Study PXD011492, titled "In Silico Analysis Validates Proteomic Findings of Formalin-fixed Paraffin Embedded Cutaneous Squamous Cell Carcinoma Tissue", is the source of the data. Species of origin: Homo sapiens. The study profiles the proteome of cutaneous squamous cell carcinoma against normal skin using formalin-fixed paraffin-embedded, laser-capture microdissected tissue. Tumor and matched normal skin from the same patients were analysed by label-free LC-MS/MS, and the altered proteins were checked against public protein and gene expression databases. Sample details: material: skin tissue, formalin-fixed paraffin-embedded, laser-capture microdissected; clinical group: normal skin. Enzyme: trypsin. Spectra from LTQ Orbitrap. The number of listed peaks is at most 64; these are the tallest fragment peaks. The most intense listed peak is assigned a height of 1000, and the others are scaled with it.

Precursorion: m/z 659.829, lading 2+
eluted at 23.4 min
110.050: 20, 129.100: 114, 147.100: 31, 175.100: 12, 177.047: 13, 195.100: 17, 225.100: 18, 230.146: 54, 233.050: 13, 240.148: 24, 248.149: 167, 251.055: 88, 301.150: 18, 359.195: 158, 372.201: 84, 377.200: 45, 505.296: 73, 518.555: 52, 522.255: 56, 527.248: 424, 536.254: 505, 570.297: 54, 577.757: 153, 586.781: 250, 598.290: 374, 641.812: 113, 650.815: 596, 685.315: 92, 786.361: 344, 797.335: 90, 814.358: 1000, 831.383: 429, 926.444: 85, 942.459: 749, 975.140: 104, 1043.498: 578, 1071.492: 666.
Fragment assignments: {"y1-H2O": 129.100, "y2-H2O": 230.146, "a3": 301.150, "y3-H2O": 359.195, "y3": 377.200, "y4": 505.296, "b9-H2O 2+": 527.248, "b9 2+": 536.254, "b10 2+": 586.781, "prec-H2O 2+": 650.815, "b6": 685.315, "b7-NH3": 797.335, "b7": 814.358, "b8": 942.459, "a9": 1043.498, "b9": 1071.492}
Proposed sequence: [Carbamidomethyl]-AEAEAREKETK (0.35); [Carbamidomethyl]-AEAERAEKETK (0.05); none of these (0.60)